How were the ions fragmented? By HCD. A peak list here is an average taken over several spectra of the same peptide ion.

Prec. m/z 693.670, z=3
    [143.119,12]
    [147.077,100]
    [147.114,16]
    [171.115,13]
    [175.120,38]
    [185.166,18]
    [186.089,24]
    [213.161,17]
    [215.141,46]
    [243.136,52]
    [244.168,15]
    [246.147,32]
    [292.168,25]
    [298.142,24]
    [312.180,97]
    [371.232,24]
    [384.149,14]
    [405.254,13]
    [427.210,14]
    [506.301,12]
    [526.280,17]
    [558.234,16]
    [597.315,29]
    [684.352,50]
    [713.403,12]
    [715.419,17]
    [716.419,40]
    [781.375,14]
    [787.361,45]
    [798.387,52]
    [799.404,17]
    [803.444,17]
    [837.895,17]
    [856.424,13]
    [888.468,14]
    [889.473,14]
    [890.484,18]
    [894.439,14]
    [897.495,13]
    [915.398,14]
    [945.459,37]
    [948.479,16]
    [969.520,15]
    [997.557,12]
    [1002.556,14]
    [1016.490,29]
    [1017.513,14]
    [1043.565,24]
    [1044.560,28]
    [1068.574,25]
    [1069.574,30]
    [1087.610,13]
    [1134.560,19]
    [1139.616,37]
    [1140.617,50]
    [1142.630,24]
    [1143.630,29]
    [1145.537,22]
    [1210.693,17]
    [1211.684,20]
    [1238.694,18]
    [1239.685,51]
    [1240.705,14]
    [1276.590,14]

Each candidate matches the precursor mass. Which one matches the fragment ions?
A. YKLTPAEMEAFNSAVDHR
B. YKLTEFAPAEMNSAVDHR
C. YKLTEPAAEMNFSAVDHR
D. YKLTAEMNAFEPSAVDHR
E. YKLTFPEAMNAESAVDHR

Chosen: A (YKLTPAEMEAFNSAVDHR).

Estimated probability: 99%
Marked peaks: 175.120 is y1, 292.168 is b2, 298.142 is internal-PAE, 312.180 is y2, 405.254 is b3, 427.210 is y3, 506.301 is b4, 526.280 is y4, 558.234 is internal-PAEME, 597.315 is y5, 684.352 is y6, 781.375 is y7-NH3, 787.361 is y14++, 798.387 is y7, 803.444 is b7, 837.895 is y15++, 894.439 is y16++, 945.459 is y8, 1016.490 is y9, 1134.560 is b10, 1145.537 is y10, 1276.590 is y11